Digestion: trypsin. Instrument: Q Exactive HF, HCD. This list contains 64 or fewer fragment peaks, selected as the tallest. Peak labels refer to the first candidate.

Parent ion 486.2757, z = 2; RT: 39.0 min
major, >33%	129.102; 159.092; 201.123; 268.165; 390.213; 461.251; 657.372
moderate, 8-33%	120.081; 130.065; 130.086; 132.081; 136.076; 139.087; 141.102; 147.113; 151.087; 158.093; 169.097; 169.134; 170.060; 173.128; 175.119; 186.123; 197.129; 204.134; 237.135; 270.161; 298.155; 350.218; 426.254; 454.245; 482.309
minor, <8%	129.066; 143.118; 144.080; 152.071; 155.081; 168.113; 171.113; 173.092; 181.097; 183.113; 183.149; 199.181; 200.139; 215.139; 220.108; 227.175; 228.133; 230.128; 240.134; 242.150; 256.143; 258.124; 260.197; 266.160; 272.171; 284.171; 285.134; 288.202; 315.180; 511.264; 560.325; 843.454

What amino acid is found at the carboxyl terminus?
K = lysine.

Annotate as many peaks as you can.
147.113 (y(1) +K); 204.134 (y(2) +G); 390.213 (y(3) +W); 461.251 (y(4) +A); 560.325 (y(5) +V); 657.372 (y(6) +P); 843.454 (y(7) +W); 315.180 (b(2) +KW); 129.102 (y(1)-H2O); 130.086 (y(1)-NH3); 186.123 (y(2)-H2O); 298.155 (b(2)-NH3); 268.165 (int(PVA)); 454.245 (int(WPVA)); 511.264 (int(PVAWG)); 159.092 (Imm-W)

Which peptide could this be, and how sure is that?
KWPVAWGK, 0.99

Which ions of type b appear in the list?
b2.